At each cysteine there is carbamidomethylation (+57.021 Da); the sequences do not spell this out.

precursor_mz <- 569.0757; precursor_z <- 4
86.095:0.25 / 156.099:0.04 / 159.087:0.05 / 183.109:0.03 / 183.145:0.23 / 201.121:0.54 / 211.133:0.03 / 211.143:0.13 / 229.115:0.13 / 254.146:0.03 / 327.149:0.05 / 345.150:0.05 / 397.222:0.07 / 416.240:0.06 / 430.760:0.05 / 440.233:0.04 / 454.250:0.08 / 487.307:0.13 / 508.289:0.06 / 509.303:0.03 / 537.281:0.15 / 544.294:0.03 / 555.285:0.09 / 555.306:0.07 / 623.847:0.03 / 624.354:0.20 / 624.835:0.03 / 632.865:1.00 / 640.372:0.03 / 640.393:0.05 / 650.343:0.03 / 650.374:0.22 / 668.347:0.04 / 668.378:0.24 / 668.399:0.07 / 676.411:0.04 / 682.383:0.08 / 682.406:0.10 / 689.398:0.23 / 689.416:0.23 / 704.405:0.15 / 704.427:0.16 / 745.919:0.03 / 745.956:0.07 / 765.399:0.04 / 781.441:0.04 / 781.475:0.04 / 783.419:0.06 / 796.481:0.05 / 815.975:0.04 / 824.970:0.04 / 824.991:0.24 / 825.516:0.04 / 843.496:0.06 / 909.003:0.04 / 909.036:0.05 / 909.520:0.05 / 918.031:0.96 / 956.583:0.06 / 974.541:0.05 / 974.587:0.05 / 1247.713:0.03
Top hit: DIPIWGTLIQYIRPVFVSR
Confidence in the match: 99%
Mods: none
Molecular formula: C109H169N27O26
Theoretical neutral mass: 2272.2732 Da
Bond coverage: 12 of 18
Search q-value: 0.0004
From protein: Lysophosphatidylcholine acyltransferase 1 (LPCAT1, Q8NF37)
Observed mass: 2272.274 Da
Residues the ladder does not order: D1-I2, Q10-Y11, P14-V15, F16-R19
Peak assignments: {"632.865": "y10^2", "918.031": "y15^2", "201.121": "a2", "86.095": "imm. L/I", "824.991": "y14^2", "689.398": "y11^2", "624.354": "y10-NH3^2", "704.405": "y6", "487.307": "y8^2", "229.115": "b2", "682.406": "y17^3", "454.250": "int PIWG", "745.956": "y12^2", "508.289": "y4", "843.496": "y7-NH3", "956.583": "y8-NH3", "783.419": "b7", "974.587": "y16^2", "796.481": "y13^2", "430.760": "y7^2", "909.520": "y15-NH3^2", "815.975": "y14-H2O^2", "765.399": "b7-H2O", "824.970": "b14-H2O^2", "909.003": "y15-H2O^2", "623.847": "y10-H2O^2", "1247.713": "y10-NH3"}

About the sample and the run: This one is from Homo sapiens. The sample: material: induced pluripotent stem cells; strain: 32R1-P32. The digest was prepared with trypsin. Source instrument: TripleTOF 5600.